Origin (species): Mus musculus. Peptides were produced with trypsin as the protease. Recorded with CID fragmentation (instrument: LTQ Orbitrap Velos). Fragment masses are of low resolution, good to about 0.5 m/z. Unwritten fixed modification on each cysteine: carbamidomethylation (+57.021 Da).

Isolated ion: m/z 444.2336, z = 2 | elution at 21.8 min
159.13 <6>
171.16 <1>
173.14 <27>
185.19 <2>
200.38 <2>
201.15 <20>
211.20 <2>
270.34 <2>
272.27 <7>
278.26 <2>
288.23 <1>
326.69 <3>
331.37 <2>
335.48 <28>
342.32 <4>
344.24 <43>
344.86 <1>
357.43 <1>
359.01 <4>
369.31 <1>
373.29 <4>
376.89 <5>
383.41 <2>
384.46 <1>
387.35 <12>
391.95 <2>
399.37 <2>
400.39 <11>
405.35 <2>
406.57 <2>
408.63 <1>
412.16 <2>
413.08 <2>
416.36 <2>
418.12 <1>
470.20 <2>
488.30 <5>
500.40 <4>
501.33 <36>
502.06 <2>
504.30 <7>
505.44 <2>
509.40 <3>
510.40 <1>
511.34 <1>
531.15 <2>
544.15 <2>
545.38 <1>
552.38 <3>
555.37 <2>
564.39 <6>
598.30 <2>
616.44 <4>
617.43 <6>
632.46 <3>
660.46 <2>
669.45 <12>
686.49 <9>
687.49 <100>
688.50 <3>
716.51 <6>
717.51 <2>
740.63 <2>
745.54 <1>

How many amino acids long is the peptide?
7 residues long.

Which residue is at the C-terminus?
R = arginine.

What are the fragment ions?
mz,ion
272.27,y2 +SR[Label:13C(6)15N(4)]
400.39,y3 +Q
501.33,y4 +T
687.49,y5 +W
344.24,y5^2
201.15,b2 +SL
387.35,b3 +W
488.30,b4 +T
616.44,b5 +Q
669.45,y5-H2O
335.48,y5-H2O^2
686.49,b6-NH3
173.14,a2
159.13,Imm-W
688.50,y5 13C

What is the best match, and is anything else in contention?
- SLWTQSR[Label:13C(6)15N(4)] (99%)

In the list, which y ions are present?
y2, y3, y4 and y5.

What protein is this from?
LIM domain and actin-binding protein 1 (Lima1, Q9ERG0), residues 211 to 217.

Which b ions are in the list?
b2, b3, b4 and b5.